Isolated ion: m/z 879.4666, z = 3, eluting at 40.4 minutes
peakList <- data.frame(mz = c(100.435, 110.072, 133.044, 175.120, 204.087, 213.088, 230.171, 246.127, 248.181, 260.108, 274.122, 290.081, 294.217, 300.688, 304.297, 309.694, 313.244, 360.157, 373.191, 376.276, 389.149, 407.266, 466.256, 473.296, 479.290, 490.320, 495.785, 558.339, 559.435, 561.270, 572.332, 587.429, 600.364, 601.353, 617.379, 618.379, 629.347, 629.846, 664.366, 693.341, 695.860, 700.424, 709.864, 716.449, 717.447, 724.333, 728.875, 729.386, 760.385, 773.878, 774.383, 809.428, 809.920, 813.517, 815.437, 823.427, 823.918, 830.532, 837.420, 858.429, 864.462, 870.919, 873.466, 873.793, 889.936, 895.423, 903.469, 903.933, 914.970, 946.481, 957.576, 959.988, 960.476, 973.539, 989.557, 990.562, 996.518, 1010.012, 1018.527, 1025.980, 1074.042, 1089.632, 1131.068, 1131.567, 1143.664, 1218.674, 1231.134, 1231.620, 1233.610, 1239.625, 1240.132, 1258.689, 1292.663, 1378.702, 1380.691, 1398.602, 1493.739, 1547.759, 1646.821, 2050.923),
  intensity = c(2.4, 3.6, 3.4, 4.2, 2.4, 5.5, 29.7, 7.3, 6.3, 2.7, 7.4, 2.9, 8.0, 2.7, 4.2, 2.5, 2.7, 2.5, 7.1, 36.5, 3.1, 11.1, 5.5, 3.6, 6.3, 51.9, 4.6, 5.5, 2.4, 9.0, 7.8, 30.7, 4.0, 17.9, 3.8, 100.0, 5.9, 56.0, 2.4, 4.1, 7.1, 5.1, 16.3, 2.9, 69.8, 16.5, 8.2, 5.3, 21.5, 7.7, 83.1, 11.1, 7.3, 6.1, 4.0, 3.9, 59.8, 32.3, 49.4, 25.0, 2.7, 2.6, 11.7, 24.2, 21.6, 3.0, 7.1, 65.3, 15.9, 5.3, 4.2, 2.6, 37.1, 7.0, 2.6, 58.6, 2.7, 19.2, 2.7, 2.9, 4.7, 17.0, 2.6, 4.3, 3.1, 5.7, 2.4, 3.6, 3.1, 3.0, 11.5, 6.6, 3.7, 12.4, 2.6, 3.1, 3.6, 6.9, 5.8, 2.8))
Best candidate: [TMT6plex]-K[TMT6plex]PEGSWDC[Carbamidomethyl]EVC[Carbamidomethyl]LVQNK[TMT6plex] (high, 99%)
PTMs: a TMT 6/10/11-plex tag on the N-terminus, a TMT 6/10/11-plex tag on K1, carbamidomethylation on C8, carbamidomethylation on C11 and a TMT 6/10/11-plex tag on K16
Chemical formula: C106[13C]12H189N26[15N]3O34S2
Calculated monoisotopic mass: 2635.3707 Da
Precursor error: +2.8 ppm
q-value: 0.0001
From protein: Nuclear pore complex protein Nup153 (Nup153, P49791)
Protein positions: 845-860
Measured neutral mass: 2635.378 Da
Labelled peaks: C(cam) immonium (133.044); cleaved tag (230.171); int. VC[Carbamidomethyl] (260.108); int. SW (274.122); int. C[Carbamidomethyl]E (290.081); b1++ (294.217); y3++ (309.694); int. VC[Carbamidomethyl]L (373.191); y1 (376.276); int. SWD (389.149); b3++ (407.266); y2-NH3 (473.296); b5++ (479.290); y2 (490.320); y6++ (495.785); a1 (559.435); b6++ (572.332); b1 (587.429); y3-H2O (600.364); y3-NH3 (601.353); y3 (618.379); b7++ (629.846); y4-NH3 (700.424); b8++ (709.864); y4 (717.447); b9++ (774.383); b3 (813.517); b10++ (823.918); y5 (830.532); prec-H2O+++ (873.466); prec-NH3+++ (873.793); b11-NH3++ (895.423); b11++ (903.933); b5 (957.576); b12++ (960.476); y6-NH3 (973.539); y6 (990.562); b13++ (1010.012); b14++ (1074.042); y7 (1089.632); b15++ (1131.068); b15++ isotope (1131.567); b6 (1143.664); y8 (1218.674); b7 (1258.689); y9 (1378.702); y10 (1493.739); b9 (1547.759); b10 (1646.821)

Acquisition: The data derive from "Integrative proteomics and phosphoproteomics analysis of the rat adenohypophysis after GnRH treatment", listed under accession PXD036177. The sample originates from Rattus norvegicus. Recorded for this sample: material: adenohypophysis; multiplexed conditions: negative control and GnRH (gonadorelin) treated. The digest was prepared with trypsin. MS/MS on Q Exactive HF, fragmentation by HCD.